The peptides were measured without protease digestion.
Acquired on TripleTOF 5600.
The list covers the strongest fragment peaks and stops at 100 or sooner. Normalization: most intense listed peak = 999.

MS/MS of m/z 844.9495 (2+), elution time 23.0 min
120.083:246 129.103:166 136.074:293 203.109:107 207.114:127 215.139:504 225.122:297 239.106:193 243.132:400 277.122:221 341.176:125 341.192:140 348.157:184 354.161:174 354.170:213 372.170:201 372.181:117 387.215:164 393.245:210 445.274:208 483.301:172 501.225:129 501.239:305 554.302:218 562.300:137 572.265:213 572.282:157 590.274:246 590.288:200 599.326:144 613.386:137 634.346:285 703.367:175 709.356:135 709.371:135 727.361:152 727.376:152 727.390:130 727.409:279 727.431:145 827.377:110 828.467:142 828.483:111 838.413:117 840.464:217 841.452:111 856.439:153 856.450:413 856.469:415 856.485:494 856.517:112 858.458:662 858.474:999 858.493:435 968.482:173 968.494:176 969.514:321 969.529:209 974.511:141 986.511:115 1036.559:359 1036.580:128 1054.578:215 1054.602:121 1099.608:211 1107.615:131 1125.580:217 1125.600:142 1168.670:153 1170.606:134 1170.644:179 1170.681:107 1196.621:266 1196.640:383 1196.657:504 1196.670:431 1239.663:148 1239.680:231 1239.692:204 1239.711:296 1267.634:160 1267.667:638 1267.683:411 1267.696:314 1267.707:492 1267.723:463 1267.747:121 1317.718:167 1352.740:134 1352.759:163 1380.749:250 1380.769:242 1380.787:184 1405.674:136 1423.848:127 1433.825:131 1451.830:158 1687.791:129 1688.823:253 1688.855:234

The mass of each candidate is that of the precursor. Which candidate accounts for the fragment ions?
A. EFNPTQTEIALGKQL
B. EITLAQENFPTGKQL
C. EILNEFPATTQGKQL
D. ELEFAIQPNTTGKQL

Choice D, ELEFAIQPNTTGKQL. Matched b and y ion counts: 2 for A, 2 for B, 2 for C and 10 for D.

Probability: 0.99
Interpreted peaks: 445.27: y(4), 858.47: y(8), 986.51: y(9), 1099.61: y(10), 1170.64: y(11), 1317.72: y(12), 243.13: b(2), 372.18: b(3), 590.29: b(5), 703.37: b(6), 840.46: y(8)-H2O, 841.45: y(8)-NH3, 969.51: y(9)-NH3, 225.12: b(2)-H2O, 354.17: b(3)-H2O, 501.24: b(4)-H2O, 572.27: b(5)-H2O, 1125.58: b(10)-H2O, 215.14: a(2), 348.16: int(EFA), 120.08: imm(F)
Looks chimeric with: VMRIINEPTAAAIAYG (2+, m/z 845.46): 387.22: b(3), 613.39: b(5), 727.43: b(6), 856.47: b(7), 1054.58: b(9), 1196.64: b(11), 1267.68: b(12), 1380.77: b(13)